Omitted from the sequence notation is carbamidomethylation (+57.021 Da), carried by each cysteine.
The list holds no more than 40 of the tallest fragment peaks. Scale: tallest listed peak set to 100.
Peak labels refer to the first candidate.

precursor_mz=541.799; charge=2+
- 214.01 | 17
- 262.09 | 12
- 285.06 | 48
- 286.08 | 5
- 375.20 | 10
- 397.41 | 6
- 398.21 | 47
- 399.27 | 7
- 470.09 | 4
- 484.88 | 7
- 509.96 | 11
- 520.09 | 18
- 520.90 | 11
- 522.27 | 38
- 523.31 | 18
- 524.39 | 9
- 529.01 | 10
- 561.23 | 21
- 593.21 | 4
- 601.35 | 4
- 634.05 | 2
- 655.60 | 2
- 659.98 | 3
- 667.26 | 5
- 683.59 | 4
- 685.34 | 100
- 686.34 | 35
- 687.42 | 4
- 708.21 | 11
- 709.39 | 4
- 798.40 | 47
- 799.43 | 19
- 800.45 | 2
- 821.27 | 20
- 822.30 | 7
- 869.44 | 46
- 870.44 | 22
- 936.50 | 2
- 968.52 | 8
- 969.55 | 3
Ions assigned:
ion	m/z
b2	214.01
y2	262.09
b3	285.06
y3	375.20
b4	398.21
b4 13C	399.27
y8++	484.88
y4	522.27
y4 13C	523.31
b5	561.23
y5-H2O	667.26
y5	685.34
y5 13C	686.34
b6	708.21
b6 13C	709.39
y6	798.40
y6 13C	799.43
y7	869.44
y7 13C	870.44
b8	936.50
y8	968.52
y8 13C	969.55
Best candidate: [+43.0058]-AVALYFIDK
Match confidence: 0.90
Also possible: none in contention
PTMs: carbamylation on the N-terminus | Formula: C52H79N11O14 | Calculated mass: 1081.5808 Da | Matched intensity: 81% | Cleavages seen: 8 of 8 | Measured neutral mass: 1081.583 Da

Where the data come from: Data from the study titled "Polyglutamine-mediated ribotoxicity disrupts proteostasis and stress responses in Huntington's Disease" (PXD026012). The study covers Homo sapiens and Mus musculus. Recorded for this sample: method: CID, ion trap MS/MS peak list (MaxQuant). The peptides result from digestion with trypsin. Fragment m/z values are accurate only to about 0.5.